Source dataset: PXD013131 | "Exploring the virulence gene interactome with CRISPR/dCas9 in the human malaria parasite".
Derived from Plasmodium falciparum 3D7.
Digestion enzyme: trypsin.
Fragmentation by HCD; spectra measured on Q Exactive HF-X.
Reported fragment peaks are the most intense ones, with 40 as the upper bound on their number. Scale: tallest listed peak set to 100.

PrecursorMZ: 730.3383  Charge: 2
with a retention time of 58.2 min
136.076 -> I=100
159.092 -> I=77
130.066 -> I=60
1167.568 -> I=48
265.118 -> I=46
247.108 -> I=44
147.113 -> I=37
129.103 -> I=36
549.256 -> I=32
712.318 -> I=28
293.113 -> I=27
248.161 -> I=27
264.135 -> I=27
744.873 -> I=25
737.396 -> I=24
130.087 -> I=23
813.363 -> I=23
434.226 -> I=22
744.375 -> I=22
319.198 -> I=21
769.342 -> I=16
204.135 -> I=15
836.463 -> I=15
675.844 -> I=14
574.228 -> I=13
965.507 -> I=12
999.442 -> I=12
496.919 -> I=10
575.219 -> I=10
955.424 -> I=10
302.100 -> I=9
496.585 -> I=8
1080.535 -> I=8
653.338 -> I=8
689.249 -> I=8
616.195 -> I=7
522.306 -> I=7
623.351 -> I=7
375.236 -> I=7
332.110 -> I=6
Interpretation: YESDEVNTFLSR
Confidence: 0.99
Precursor error: -0.4 ppm
Bond coverage: 8 of 11
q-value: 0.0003
Source protein: Sortilin (PF3D7_1451800, Q8IKV8)
Residues: 526-537
Organism: Plasmodium falciparum
Assignments:
ion	m/z
immonium Y	136.076
a2	265.118
b2	293.113
internal-ESD	332.110
y3	375.236
y4	522.306
y5	623.351
y6	737.396
y7	836.463
y8	965.507
y9	1080.535
y10	1167.568